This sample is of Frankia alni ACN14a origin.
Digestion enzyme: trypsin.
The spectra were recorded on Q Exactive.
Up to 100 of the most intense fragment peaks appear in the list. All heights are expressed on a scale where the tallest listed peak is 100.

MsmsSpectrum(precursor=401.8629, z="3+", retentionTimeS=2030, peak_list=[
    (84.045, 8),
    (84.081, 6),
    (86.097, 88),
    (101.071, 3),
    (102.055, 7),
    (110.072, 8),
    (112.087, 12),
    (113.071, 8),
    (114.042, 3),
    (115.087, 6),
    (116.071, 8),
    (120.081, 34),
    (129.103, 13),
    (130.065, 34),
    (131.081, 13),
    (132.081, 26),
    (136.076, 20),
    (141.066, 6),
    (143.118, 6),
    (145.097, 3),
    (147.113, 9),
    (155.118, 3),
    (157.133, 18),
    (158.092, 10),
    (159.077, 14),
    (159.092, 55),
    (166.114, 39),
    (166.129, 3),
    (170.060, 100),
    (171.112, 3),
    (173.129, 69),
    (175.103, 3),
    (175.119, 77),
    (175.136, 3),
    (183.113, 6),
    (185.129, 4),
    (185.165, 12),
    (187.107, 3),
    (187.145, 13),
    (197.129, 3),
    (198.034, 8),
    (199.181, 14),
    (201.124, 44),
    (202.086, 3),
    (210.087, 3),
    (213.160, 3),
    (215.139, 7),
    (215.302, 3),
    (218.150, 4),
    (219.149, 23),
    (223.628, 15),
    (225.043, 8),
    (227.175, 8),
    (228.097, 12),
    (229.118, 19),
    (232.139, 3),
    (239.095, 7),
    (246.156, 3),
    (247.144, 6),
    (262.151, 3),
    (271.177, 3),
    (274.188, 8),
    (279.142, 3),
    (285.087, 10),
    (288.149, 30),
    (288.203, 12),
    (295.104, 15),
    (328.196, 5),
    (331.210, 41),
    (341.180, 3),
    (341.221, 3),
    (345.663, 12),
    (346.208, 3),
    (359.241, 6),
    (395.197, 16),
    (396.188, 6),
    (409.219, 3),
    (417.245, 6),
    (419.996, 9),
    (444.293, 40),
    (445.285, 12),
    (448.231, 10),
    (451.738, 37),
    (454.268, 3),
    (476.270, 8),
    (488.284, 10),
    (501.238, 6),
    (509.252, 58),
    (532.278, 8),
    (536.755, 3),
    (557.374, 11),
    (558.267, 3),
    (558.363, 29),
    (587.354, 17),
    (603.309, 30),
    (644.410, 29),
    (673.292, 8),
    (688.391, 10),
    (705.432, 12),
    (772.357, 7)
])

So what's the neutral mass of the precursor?
1202.567 Da, calculated as (m/z − 1.00728) × 3.

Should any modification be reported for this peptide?
No.

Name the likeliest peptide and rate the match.
WDLVDEDRR, firm

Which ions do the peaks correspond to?
E-H2O immonium = 84.045; L/I immonium = 86.097; E immonium = 102.055; R-NH3 immonium = 112.087; y1-NH3 = 158.092; W immonium = 159.092; y2^2+ = 166.114; y1 = 175.119; y3^2+ = 223.628; y4-H2O^2+ = 279.142; y4^2+ = 288.149; y5^2+ = 345.663; y6^2+ = 395.197; prec-NH3^3+ = 396.188; y7^2+ = 451.738; y8^2+ = 509.252; y4-NH3 = 558.267; y5-NH3 = 673.292; y6-NH3 = 772.357

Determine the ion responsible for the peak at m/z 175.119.
The peak at m/z 175.119 is y1: the last residue (R), charge 1+.

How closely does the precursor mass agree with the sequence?
We calculate m/z 401.8633, so the error is -0.9 ppm.